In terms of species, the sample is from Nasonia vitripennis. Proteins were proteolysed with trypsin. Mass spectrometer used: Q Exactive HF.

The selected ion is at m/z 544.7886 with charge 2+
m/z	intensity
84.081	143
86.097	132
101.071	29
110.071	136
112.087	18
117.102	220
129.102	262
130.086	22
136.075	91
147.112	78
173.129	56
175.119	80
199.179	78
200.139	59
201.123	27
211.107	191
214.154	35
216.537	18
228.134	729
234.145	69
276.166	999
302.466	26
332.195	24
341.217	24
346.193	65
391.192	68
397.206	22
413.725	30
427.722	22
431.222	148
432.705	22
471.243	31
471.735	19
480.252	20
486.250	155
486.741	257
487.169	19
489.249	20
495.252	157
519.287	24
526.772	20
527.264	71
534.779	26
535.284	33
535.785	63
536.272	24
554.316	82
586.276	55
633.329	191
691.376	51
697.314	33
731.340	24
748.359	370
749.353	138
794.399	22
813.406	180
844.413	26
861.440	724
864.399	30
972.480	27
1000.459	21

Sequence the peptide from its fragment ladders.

The precursor, m/z 544.7886 with charge state 2+, has neutral mass 1087.563 Da.

y series (read from the C-terminus; start 19.018, water plus a proton):
y1 175.119: +156.101 = R
y2 276.166: +101.047 = T
y3 391.192: +115.026 = D
y4 519.287: +128.095 = K
y5 633.329: +114.042 = N
y6 748.359: +115.030 = D
y7 861.440: +113.081 = L/I
Remaining mass between the last y ion and MH+: 227.13 = perhaps A + R, or L/I + N, or Q + V (order unknown)

With a proton (1.007) as the starting point, the b ladder from the N-terminus reads:
b2 228.134: +227.127 = perhaps A + R, or L/I + N, or Q + V (order unknown)
b3 341.217: +113.083 = L/I
b(n) 813.406: +472.189 = an unresolved gap
Taking water and the last b ion from MH+ leaves 257.15 = perhaps E + K, or R + T (order unknown)

What the steps support is [227.127]LDNKDTR; they leave the rest open. Each L may be isoleucine.

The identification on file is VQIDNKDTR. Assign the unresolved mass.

227.127: VQ, 227.127 by calculation
Its calculated mass is 1087.562 Da, and the precursor gives 1087.563.

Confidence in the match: 99%
What each peak is:
mz,ion
84.08,immonium K-NH3
86.10,immonium L/I
101.07,immonium Q
112.09,immonium R-NH3
175.12,y1
200.14,a2
211.11,b2-NH3
228.13,b2
276.17,y2
341.22,b3
391.19,y3
431.22,y7++
486.25,y8-H2O++
486.74,y8-NH3++
495.25,y8++
519.29,y4
535.79,precursor-H2O++
536.27,precursor-NH3++
633.33,y5
748.36,y6
813.41,b7
844.41,y7-NH3
861.44,y7
972.48,y8-NH3